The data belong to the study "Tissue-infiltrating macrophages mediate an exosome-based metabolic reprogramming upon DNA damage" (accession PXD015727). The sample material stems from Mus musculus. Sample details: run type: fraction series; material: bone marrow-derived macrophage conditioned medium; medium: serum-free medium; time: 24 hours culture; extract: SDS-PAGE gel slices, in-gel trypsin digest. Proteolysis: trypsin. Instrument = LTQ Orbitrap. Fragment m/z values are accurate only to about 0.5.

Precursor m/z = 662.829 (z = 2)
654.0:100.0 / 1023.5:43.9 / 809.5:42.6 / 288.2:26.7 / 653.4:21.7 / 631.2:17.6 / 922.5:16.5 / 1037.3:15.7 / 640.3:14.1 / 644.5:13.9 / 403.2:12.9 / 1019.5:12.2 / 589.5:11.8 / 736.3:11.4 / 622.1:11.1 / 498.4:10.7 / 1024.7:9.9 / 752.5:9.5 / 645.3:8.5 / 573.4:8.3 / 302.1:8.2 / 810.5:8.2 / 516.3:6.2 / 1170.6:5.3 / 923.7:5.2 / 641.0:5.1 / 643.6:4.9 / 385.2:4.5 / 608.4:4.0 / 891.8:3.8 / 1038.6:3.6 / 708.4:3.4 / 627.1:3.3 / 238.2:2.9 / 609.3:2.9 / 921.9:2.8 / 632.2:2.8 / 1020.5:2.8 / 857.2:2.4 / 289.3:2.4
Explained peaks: y2+ = 288.2, b2+ = 302.1, b3+ or y3+ = 403.2, b4-H2O+ = 498.4, b4+ = 516.3, b5+ = 573.4, y4+ = 589.5, precursor-H2O++ = 654.0, a6+ = 708.4, b6+ = 736.3, y5+ = 752.5, y6+ = 809.5, y6+ isotope = 810.5, y7+ = 922.5, y7+ isotope = 923.7, b8-H2O+ = 1019.5, b8-H2O+ isotope = 1020.5, y8+ = 1023.5, y8+ isotope = 1024.7, b8+ = 1037.3, y9+ = 1170.6
Interpretation: (+57.02)-PM(+15.99)TLGYWDIR
Probability: 0.75